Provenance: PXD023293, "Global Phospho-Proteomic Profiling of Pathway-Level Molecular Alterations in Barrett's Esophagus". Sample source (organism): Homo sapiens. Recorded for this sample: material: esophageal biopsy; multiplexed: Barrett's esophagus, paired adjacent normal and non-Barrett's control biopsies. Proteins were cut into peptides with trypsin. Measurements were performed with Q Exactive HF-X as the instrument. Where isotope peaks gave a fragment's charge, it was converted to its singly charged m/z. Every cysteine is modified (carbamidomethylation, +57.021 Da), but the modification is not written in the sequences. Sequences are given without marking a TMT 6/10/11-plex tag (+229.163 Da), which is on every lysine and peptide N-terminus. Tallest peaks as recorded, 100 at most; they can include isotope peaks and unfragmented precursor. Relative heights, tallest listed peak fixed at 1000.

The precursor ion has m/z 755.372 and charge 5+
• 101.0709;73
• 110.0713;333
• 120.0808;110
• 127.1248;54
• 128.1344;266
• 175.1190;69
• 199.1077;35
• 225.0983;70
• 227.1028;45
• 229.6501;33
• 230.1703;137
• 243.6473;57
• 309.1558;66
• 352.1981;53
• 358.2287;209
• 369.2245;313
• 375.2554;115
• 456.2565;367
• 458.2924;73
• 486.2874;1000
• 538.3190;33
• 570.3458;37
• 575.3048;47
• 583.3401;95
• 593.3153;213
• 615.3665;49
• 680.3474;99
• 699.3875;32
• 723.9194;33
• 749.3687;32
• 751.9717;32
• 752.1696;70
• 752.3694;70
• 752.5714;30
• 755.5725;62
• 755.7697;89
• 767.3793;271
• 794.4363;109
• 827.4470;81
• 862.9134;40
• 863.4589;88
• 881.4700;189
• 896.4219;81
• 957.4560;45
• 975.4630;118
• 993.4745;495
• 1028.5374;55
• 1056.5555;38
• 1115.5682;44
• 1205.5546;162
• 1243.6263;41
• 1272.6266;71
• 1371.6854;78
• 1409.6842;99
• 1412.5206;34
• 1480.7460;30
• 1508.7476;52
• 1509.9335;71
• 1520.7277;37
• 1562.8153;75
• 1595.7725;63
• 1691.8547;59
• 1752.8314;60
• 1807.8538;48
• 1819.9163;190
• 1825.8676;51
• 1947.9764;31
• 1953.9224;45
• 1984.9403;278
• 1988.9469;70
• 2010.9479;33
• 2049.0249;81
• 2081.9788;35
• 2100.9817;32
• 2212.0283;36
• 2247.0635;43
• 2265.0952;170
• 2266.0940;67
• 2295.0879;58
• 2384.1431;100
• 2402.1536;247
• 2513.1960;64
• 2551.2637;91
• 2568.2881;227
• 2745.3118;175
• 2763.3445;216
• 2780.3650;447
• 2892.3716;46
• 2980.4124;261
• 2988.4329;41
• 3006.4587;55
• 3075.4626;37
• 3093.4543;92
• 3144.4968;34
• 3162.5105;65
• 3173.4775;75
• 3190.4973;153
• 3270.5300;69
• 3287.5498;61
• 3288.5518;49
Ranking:
1) QQPPNSFSQQHSETQGAEKPDPESSHSPPR (prob. 99%)
Modified residues: only the fixed ones
Share of listed intensity explained: 83%
Cleavages seen: 26 of 29
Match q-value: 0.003
Protein match: Ubiquinone biosynthesis protein COQ9, mitochondrial (COQ9, O75208)
Residues: 52-81
Measured neutral mass: 3771.824 Da
Residues whose order the peaks leave open: P4-N5, P20-D21
Fragment assignments: y1+ +R (175.1190), y3+ +PP (369.2245), y4+ +S (456.2565), y5+ +H (593.3153), y6+ +S (680.3474), y7+ +S (767.3793), y8+ +E (896.4219), y9+ +P (993.4745), y11+ +PD (1205.5546), y12+ +K (1562.8153), y13+ +E (1691.8547), y15+ +GA (1819.9163), y16+ +Q (1947.9764), y17+ +T (2049.0249), y19+ +SE (2265.0952), y20+ +H (2402.1536), y23+ +SQQ (2745.3118), y24+ +F (2892.3716), y27+ +PNS (3190.4973), y28+ +P (3287.5498), b1+ +Q (358.2287), b2+ +Q (486.2874), b3+ +P (583.3401), b5+ +PN (794.4363), b6+ +S (881.4700), b7+ +F (1028.5374), b8+ +S (1115.5682), b9+ +Q (1243.6263), b10+ +Q (1371.6854), b11+ +H (1508.7476), b12+ +S (1595.7725), b13++ +E (862.9134), b14+ +T (1825.8676), b15+ +Q (1953.9224), b16+ +G (2010.9479), b17+ +A (2081.9788), b19+ +EK (2568.2881), b21+ +PD (2780.3650), b23+ +PE (3006.4587), y3-NH3+ (352.1981), y5-H2O+ (575.3048), y7-H2O+ (749.3687), y9-H2O+ (975.4630), y20-H2O+ (2384.1431), y21-NH3+ (2513.1960), y27-NH3+ (3173.4775), y28-NH3+ (3270.5300), b6-H2O+ (863.4589), b14-H2O+ (1807.8538), b19-NH3+ (2551.2637), b21-NH3+ (2763.3445), b23-H2O+ (2988.4329), b24-H2O+ (3075.4626), b25-H2O+ (3162.5105), a2+ (458.2924), a11+ (1480.7460), precursor-NH3^5 (751.9717), internal PE-CO (199.1077), internal HS (225.0983), internal PE (227.1028), internal PPN (309.1558), internal KPD (570.3458), internal GAEK (615.3665), internal EKPD (699.3875), imm. Q (101.0709), imm. H (110.0713), imm. F (120.0808), intact tag (230.1703), reporter (127.1248), reporter (128.1344), precursor-NH3^5 M+1 (752.1696), precursor-NH3^5 M+2 (752.3694), precursor-NH3^5 M+3 (752.5714), y19+ M+1 (2266.0940), y28+ M+1 (3288.5518)